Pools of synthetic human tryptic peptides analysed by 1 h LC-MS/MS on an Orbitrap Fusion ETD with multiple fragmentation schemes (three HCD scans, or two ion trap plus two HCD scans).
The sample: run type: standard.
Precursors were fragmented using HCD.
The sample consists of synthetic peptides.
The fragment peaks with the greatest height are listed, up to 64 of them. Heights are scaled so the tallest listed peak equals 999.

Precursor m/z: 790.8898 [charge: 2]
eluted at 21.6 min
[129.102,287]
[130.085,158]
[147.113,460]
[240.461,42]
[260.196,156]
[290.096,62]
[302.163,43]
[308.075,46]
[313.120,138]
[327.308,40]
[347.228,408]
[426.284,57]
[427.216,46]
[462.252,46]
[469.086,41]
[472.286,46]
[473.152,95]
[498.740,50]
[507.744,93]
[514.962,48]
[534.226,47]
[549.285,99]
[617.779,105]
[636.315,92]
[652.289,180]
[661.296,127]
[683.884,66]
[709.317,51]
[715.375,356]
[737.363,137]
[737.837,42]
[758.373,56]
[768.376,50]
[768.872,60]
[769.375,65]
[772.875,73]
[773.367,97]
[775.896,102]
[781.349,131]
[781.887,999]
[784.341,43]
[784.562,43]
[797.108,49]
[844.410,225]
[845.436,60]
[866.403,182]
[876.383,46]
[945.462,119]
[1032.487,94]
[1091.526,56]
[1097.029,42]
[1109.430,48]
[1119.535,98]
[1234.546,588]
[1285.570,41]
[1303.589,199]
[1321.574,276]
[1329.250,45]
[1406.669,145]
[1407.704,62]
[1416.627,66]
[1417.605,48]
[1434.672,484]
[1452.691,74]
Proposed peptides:
1) RVGLSSDETSSDSLK	99%
Modifications: none | Formula: C63H109N19O28 | Intensity explained: 75% | Bonds covered: 9 of 14 | Precursor neutral mass: 1579.765 Da | Stretches of unproven order: R1-L4, S5-D7
Matched peaks: y1 (147.113); y2 (260.196); y3 (347.228); y4 (462.252); y5 (549.285); y6 (636.315); y7 (737.363); y8 (866.403); b4 (426.284); b7 (715.375); b8 (844.410); b9 (945.462); b10 (1032.487); b11 (1119.535); b12 (1234.546); b12++ (617.779); b13 (1321.574); b13++ (661.296); b14 (1434.672); y1-H2O (129.102); y1-NH3 (130.085); y14-H2O (1406.669); b10-H2O++ (507.744); b13-H2O (1303.589); b13-H2O++ (652.289); b14-NH3++ (709.317); a11 (1091.526); precursor-H2O++ (781.887); internal SSD (290.096)